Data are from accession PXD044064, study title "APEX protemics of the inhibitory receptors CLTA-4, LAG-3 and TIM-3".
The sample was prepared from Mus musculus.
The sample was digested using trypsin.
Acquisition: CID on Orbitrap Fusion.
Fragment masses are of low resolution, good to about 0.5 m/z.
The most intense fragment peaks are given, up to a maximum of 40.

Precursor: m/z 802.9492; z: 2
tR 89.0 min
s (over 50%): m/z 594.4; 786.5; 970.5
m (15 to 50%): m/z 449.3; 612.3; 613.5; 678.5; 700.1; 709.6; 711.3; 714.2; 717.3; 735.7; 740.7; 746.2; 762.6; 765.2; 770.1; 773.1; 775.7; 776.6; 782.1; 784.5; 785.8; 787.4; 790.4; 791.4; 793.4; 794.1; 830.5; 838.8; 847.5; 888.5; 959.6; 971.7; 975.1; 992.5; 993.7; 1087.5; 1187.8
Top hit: [TMT6plex]-DMAGLLK[TMT6plex]PAAC[Carbamidomethyl] (confidence 0.98)
PTMs: a TMT 6/10/11-plex tag on the N-terminus, a TMT 6/10/11-plex tag on K7 and carbamidomethylation on C11
Chemical formula: C64[13C]8H123N15[15N]2O19S2
Error: +0.4 ppm
Matched intensity: 19%
Bonds covered: 5 of 10
Peptide ends: one end was not made by the enzyme
Explained peaks: 678.5 is b9++, 714.2 is b10++, 717.3 is b5, 775.7 is y5, 794.1 is precursor-H2O++, 830.5 is b6, 888.5 is y6, 1187.8 is b7